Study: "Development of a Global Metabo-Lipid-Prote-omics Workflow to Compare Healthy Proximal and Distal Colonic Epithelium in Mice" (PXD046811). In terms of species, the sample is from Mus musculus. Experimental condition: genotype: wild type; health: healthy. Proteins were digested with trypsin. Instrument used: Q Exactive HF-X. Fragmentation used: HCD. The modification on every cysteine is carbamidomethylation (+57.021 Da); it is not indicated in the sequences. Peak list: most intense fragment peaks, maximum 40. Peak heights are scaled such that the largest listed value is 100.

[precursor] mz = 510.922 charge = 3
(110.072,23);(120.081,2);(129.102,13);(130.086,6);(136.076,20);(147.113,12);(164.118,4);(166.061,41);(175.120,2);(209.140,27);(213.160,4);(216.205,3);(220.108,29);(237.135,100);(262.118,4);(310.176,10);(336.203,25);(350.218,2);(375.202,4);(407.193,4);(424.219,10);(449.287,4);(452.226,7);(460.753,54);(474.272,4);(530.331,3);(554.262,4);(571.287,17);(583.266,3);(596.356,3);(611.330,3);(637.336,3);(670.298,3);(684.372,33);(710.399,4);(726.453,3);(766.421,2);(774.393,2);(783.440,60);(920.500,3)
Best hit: KIHVYGYSMGYGR
How sure: fairly high, 90%
Molecular formula: C70H103N19O18S; Backbone bonds with an ion: 4 of 12; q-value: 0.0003; Protein's organism: Mus musculus
What each peak is:
| m/z | ion |
|---|---|
| 175.120 | y1 |
| 452.226 | y4 |
| 583.266 | y5 |
| 670.298 | y6 |
| 110.072 | Imm-H |
| 136.076 | Imm-Y |
Probable second peptide in the scan: VHVIFNYK, charge 2, m/z 510.29; its peaks: y1 147.113, b2 237.135, y2 310.176, b3 336.203, y3 424.219, b4 449.287, y4 571.287, b5 596.356, y5 684.372, b6 710.399, y6 783.440, y7 920.500